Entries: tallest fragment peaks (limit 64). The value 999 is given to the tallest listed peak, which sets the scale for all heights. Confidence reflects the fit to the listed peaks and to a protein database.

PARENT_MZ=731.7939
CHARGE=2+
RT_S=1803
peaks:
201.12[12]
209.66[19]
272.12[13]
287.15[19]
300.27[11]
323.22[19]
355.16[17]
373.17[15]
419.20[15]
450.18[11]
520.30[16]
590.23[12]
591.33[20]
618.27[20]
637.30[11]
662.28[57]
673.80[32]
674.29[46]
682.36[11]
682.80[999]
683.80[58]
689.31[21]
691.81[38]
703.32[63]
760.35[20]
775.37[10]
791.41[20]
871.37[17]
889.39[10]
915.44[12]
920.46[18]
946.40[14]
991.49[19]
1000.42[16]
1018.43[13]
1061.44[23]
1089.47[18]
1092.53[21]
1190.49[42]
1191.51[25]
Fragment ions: 450.18 is y3 +C(cam)DR | 419.20 is b3 +FRD | 662.28 is b5 +QD | 775.37 is b6 +L | 590.23 is y5-H3PO4 | 703.32 is y6-H3PO4 | 946.40 is y8-H3PO4 | 1061.44 is y9-H3PO4 | 287.15 is b2-NH3 | 915.44 is b8-H3PO4 | 1190.49 is b10-H3PO4 | 682.80 is precursor-H3PO4(2+)
Top hit: FRDQDLAS(ph)C(cam)DR
Probability correct: 99%
Mods: phosphorylation on S8 and carbamidomethylation on C9 | Chemical formula: C55H88N19O24PS | Calculated mass: 1461.5708 Da | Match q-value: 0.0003 | From protein: Putative RNA-binding protein Luc7-like 2 (LUC7L2, Q9Y383) | Location: 340-350

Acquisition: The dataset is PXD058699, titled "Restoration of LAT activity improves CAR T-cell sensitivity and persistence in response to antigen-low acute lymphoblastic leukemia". Sample organism: Homo sapiens. Experimental condition: strain: Jurkat (CD22BBz CAR clone) co-incubated with NALM6; material: cells; time: 15 min co-incubation; extract: phosphopeptides (TiO2 and Fe-NTA enrichment); fraction: high pH fraction 5. Digestion: trypsin. The peptide ions were fragmented by HCD; the mass spectrometer was Q Exactive HF-X.